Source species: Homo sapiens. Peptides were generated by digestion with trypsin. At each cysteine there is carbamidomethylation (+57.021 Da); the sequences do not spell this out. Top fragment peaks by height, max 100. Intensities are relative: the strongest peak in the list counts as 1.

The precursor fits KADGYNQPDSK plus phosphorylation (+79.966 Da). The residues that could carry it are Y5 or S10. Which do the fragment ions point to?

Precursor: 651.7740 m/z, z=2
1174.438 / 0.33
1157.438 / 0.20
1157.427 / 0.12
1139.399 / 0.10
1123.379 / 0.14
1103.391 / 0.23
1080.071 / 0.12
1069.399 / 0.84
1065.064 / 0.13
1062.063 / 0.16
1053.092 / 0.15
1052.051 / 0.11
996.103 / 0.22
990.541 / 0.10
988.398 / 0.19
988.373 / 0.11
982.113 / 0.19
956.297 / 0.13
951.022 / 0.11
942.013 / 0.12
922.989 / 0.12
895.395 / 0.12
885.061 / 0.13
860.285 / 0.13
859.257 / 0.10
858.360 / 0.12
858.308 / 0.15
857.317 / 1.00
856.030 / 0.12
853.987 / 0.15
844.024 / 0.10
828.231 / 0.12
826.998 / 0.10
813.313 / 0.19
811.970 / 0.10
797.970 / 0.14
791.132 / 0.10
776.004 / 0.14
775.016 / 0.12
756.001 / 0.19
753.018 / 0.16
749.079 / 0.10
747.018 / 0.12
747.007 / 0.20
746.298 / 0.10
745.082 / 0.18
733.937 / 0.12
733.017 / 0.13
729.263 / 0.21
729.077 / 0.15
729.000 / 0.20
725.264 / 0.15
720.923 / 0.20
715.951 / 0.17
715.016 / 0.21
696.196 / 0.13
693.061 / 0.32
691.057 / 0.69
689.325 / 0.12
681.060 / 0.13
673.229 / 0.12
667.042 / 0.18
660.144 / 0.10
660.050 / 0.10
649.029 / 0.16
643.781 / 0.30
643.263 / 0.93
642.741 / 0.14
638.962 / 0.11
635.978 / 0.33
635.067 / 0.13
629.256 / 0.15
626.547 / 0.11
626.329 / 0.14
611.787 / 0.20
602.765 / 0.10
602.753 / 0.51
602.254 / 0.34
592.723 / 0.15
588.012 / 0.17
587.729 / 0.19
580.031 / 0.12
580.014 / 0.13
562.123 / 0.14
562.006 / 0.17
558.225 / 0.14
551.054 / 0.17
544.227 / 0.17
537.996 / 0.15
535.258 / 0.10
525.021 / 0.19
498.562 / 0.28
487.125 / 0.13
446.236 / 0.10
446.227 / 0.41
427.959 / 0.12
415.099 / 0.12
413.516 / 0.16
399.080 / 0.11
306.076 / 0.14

The modification sits at Y5, so the peptide is KADGY(+79.97)NQPDSK. Ion(s) y4 at 446.227, b7 at 857.317 and b9 at 1069.399: match for Y5, no match for S10.

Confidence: confident
Fragment annotation: 415.099: int GY(+79.97)N | 446.227: y4 | 487.125: int ADGY(+79.97) | 587.729: y10++ | 643.263: precursor-NH3++ | 729.263: b6 | 857.317: b7 | 988.373: y8 | 1069.399: b9 | 1103.391: y9 | 1139.399: b10-NH3 | 1157.427: y10-NH3 | 1174.438: y10